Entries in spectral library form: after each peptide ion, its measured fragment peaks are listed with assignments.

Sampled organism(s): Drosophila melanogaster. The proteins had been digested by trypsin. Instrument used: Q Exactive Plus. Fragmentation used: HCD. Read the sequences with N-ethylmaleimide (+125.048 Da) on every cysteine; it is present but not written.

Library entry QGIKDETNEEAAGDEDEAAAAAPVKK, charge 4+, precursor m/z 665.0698
1070.585 (10.1) y11
998.447 (12.1) b9-NH3
955.557 (11.4) y10
894.873 (40.8)
886.435 (15.1) b8
885.870 (12.1)
869.403 (13.8) b8-NH3
862.876 (26.4)
830.359 (54.4)
826.514 (27.1) y9
821.902 (29.7) y17++
798.356 (45.7)
779.831 (49.7)
766.357 (14.0)
757.378 (99.4) y16++
755.477 (38.0) y8
755.362 (12.7) b7-NH3
747.832 (27.0)
736.315 (37.4)
721.860 (100.0) y15++
704.315 (14.1)
700.798 (24.7)
686.342 (87.9) y14++
684.440 (49.8) y7
668.799 (18.8)
660.816 (12.9) parent-NH3++++
658.947 (14.3)
658.332 (11.0)
613.403 (31.5) y6
590.917 (16.2)
572.760 (17.2) b10++
564.248 (17.5) b10-NH3++
563.755 (16.3) b10-H2O++
542.366 (25.7) y5
508.239 (15.2) b9++
499.726 (11.7) b9-NH3++
471.329 (50.9) y4
334.140 (11.4)
245.077 (18.5) DE internal
205.097 (40.6)
Probability: 0.99

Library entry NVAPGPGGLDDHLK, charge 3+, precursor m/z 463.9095
1008.511 (20.2) y10
951.491 (10.1) y9
854.435 (12.4) y8
797.415 (6.5) y7
745.421 (8.7)
627.311 (11.3) y5
588.804 (26.6) y12++
553.286 (55.9) y11++
544.280 (8.3) y11-H2O++
533.283 (12.6)
512.282 (7.3) y4
504.760 (22.2) y10++
476.249 (39.1) y9++
447.257 (12.2)
446.121 (6.2)
431.087 (14.8)
430.090 (25.4)
429.222 (6.1)
397.257 (10.0) y3
369.193 (12.0) y11+++
361.025 (12.8)
360.029 (25.1)
359.028 (10.9)
309.690 (8.3)
285.156 (20.7) b3
260.197 (7.6) y2
226.119 (7.9) APG internal
214.119 (47.4) b2
186.124 (100.0) a2
169.097 (22.4) AP internal
155.082 (15.1) PG internal
147.113 (17.6) y1
141.102 (23.1) AP-CO internal
136.076 (12.4)
130.086 (6.5) y1-NH3
129.103 (15.4) y1-H2O
127.087 (15.2) PG-CO internal
120.081 (10.2)
110.072 (13.2) immonium H
97.171 (6.5)
Probability: 0.99